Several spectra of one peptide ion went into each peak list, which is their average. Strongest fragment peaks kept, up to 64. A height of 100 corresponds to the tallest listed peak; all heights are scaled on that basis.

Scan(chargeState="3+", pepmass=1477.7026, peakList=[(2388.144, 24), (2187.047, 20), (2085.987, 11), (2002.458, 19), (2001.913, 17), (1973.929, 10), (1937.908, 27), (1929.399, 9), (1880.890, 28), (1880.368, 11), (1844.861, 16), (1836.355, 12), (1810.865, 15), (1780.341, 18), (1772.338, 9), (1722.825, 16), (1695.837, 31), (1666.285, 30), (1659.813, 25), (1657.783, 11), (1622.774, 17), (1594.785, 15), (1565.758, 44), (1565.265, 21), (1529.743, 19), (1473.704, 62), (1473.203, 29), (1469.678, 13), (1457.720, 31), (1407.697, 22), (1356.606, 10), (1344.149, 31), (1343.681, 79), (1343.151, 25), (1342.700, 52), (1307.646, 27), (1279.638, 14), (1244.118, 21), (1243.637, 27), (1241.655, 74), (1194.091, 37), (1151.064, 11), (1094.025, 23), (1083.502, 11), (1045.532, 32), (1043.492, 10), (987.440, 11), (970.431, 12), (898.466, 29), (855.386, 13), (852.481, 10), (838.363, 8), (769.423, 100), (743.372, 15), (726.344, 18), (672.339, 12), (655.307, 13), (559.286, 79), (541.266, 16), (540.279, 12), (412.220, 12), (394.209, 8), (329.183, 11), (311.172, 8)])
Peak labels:
b3-H2O	311.172
b3	329.183
b4-H2O	412.220
b6-H2O	540.279
b6-NH3	541.266
y5	559.286
b7-NH3	655.307
b7	672.339
b8-NH3	726.344
b8	743.372
y7	769.423
b9-NH3	855.386
y8	898.466
b10	987.440
y18^2+	1043.492
y9	1045.532
b11-NH3	1083.502
y19^2+	1094.025
y21^2+	1194.091
y11	1241.655
y24^2+	1307.646
y12	1342.700
y25^2+	1343.151
b14-NH3	1356.606
y26^2+	1407.697
y13	1457.720
b15-NH3	1469.678
y27^2+	1473.203
y27^2+ 13C	1473.704
y28^2+	1529.743
y29^2+	1565.265
y29^2+ 13C	1565.758
y14	1594.785
y30^2+	1622.774
y31-NH3^2+	1657.783
y31^2+	1666.285
y15	1695.837
y32^2+	1722.825
y33^2+	1780.341
y16	1810.865
y34-NH3^2+	1836.355
y34^2+	1844.861
b36^2+	1880.368
b36^2+ 13C	1880.890
y18	2085.987
y19	2187.047
Candidates, best first: {"LNTTGANAEDLSDALMEAGAVSITFQDTHDTPVFEPLPGETR": "secure"}
Modified residues: none; Calculated monoisotopic mass: 4430.0860 Da; Protein's organism: Escherichia coli

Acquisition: The sample derives from Escherichia coli. Fragmentation type: HCD.